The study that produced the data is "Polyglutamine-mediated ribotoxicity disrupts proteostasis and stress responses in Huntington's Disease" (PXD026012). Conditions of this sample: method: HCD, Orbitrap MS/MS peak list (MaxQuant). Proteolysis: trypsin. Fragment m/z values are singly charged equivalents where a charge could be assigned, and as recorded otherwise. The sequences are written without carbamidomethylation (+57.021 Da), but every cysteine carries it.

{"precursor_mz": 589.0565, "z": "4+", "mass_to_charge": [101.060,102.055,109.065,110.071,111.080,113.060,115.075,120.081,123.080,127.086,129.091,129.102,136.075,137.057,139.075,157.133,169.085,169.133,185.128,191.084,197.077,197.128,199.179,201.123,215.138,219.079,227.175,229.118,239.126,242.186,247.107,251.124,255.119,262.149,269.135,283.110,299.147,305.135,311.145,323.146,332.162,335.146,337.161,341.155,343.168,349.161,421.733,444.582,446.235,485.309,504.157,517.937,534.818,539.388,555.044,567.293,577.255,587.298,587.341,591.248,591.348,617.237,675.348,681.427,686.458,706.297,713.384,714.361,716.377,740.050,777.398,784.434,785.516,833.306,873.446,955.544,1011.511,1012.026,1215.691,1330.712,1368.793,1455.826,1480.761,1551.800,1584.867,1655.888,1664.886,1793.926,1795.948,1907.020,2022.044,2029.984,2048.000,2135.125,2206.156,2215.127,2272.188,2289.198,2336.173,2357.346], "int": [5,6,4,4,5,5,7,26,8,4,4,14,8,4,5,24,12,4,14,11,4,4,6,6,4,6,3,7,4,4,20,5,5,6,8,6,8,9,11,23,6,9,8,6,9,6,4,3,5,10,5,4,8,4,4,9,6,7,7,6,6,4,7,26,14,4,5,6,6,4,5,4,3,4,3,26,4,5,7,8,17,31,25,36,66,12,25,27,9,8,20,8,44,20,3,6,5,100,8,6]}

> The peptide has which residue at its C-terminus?
Arginine, R.

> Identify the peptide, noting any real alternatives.
M(+15.99)ALDIEIATYRKLLEGEESR
Estimated probability: 99%

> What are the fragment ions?
y2 +SR 262.15
y5 +GEE 577.26
y6 +E 706.30
y12 1480.76
y13 +A 1551.80
y13^3+ 517.94
y14 +I 1664.89
y15 +E 1793.93
y16 +I 1907.02
y17 +D 2022.04
y18 +L 2135.13
y19 +A 2206.16
b2 +M(+15.99)A 219.08
b3 +L 332.16
a2 191.08
E immonium 102.06
Y immonium 136.08

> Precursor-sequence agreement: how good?
That is an error of -1.1 ppm, since the calculated m/z is 589.0572.

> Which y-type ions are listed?
y2, y5, y6, y12, y13, y14, y15, y16, y17, y18 and y19.

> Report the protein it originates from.
Vimentin (VIM, P08670, Homo sapiens), residues 391 to 410 (other genes whose proteins hold it: 3).

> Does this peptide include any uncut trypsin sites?
n = 2; after R11 and K12.